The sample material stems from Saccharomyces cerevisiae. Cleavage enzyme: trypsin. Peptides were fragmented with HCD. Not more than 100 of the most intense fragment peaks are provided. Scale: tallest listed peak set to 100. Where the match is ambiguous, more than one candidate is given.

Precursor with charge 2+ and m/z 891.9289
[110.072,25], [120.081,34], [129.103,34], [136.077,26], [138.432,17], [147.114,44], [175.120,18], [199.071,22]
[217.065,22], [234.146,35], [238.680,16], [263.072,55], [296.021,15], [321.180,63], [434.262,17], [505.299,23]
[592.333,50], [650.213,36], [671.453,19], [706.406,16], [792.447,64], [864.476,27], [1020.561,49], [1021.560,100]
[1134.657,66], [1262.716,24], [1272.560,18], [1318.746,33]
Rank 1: M(ox)DSDGGAIEVSLSAISSK (prob. 0.99)
Elemental formula: C72H123N19O31S
Mass error: +4.4 ppm
Intensity explained: 54%
Backbone bonds with an ion: 11 of 17
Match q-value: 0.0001
Organism: Saccharomyces cerevisiae
Precursor neutral mass: 1781.843 Da
Annotation:
- 147.11: y1
- 234.15: y2
- 321.18: y3
- 434.26: y4
- 505.30: y5
- 592.33: y6
- 792.45: y8
- 1020.56: y10
- 1318.75: y14
- 263.07: b2
- 650.21: b7
- 129.10: y1-H2O
- 199.07: b2-CH4SO